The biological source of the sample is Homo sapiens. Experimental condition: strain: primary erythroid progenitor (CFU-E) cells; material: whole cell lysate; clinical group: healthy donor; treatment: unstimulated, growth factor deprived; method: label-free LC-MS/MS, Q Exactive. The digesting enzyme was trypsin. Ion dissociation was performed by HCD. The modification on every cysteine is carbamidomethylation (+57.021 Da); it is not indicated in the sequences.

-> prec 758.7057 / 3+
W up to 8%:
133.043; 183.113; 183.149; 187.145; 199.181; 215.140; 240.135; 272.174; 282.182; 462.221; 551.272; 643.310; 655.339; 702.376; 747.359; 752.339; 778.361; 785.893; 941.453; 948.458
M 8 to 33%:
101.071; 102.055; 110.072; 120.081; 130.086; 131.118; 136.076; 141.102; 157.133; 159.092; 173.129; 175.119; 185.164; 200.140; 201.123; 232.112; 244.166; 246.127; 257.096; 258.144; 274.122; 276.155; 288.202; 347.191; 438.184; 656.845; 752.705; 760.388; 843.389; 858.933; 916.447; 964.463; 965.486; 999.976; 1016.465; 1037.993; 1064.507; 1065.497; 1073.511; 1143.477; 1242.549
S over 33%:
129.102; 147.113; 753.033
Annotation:
m/z 102.055: imm. E
m/z 129.102: y1-H2O
m/z 130.086: y1-NH3
m/z 147.113: y1
m/z 183.113: b2-NH3
m/z 200.140: b2
m/z 258.144: y2-H2O
m/z 276.155: y2
m/z 347.191: y3
m/z 462.221: y4
m/z 656.845: b11²⁺
m/z 752.705: p-H2O³⁺
m/z 753.033: p-NH3³⁺
m/z 785.893: b13²⁺
m/z 858.933: y14²⁺
m/z 916.447: y15²⁺
m/z 964.463: b16²⁺
m/z 999.976: b17²⁺
m/z 1037.993: y17²⁺
m/z 1064.507: b18²⁺
m/z 1073.511: y18²⁺
Leading candidate: KANEDELKRLDEELEDAEK, 99%
Modifications: none; Molecular formula: C94H156N26O39; Calculated mass: 2273.1023 Da; Precursor error: -3.1 ppm; Backbone bonds with an ion: 10 of 18; Organism: Homo sapiens; Neutral mass: 2273.095 Da